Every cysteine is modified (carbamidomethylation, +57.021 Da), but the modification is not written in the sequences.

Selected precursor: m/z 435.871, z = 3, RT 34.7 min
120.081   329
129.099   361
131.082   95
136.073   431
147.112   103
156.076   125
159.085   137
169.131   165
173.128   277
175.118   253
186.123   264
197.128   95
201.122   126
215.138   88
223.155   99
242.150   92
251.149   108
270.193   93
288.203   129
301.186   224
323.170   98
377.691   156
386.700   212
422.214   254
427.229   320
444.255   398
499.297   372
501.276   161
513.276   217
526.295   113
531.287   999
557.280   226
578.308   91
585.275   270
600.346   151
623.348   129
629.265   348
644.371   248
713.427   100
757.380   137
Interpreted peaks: 147.112 y1, 301.186 y3, 251.149 b2, 422.214 b5, 585.275 b6, 186.123 y2-H2O, 427.229 y5-H3PO4, 526.295 y6-H3PO4, 623.348 y7-H3PO4, 223.155 a2, 557.280 a6, 136.073 imm. Y
Call: HLGGGYPVGS(ph)PGK (prob. 0.99)
Formula: C55H85N16O19P; Monoisotopic mass: 1304.5915 Da; Backbone bonds with an ion: 5 of 12; Organism: Homo sapiens; Specificity: one end was not made by the enzyme; Residues whose order the peaks leave open: H1-L2, P7-S10, P11-G12

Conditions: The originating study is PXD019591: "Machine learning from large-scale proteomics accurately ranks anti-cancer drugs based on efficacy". Sample origin: Homo sapiens. Protein cleavage by trypsin. Instrument: Q Exactive Plus.